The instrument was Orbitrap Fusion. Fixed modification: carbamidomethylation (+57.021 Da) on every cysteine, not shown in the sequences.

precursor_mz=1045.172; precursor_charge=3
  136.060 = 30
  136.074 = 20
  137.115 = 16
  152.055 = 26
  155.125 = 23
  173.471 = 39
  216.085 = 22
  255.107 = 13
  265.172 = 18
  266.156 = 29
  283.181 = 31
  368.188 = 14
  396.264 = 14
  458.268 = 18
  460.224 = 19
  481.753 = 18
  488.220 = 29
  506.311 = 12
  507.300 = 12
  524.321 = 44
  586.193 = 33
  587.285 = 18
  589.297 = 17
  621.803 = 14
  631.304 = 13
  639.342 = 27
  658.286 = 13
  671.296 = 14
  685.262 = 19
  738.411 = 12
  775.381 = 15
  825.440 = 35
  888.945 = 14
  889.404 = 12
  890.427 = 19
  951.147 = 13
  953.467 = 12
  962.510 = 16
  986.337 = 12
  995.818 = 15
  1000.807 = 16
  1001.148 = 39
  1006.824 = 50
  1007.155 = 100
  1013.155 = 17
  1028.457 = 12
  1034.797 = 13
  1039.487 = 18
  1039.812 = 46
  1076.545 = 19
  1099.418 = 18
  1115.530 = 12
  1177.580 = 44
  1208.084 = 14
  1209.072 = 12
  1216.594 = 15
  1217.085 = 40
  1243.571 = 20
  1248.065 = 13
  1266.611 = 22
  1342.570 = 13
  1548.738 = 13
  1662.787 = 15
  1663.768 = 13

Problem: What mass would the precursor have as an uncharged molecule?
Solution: M = (m/z − 1.00728) × 3 = 3132.494 Da.

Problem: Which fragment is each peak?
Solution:
ion	m/z
y1 +K[+8.0142]	155.125
y2 +Q	283.181
y3 +L	396.264
y4 +Q	524.321
y5 +D	639.342
y6 +V	738.411
y7 +S	825.440
y8 +H	962.510
y8++	481.753
y9 +N	1076.545
y10 +T	1177.580
y10++	589.297
y14	1548.738
y15 +N	1662.787
y22++	1216.594
b23++	1248.065
y1-H2O	137.115
y2-H2O	265.172
y2-NH3	266.156
y4-H2O	506.311
y4-NH3	507.300
y22-NH3++	1208.084
b3-H3PO4	255.107
b4-H3PO4	368.188
b5-NH3	586.193
b6-NH3	685.262
b9-NH3	986.337
b10-NH3	1099.418
prec-NH3+++	1039.487
prec-NH3+++ iso1	1039.812
y22++ iso1	1217.085
y15 iso1	1663.768

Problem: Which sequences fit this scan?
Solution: QGS[+79.9663]LHVGDEILEINGTNVTNHSVDQLQK[+8.0142]
Posterior probability: 0.99

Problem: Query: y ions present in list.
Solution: y1, y2, y3, y4, y5, y6, y7, y8, y9, y10, y14, y15 and y22.

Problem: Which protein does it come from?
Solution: 55 kDa erythrocyte membrane protein (MPP1, Q00013), residues 108 to 135.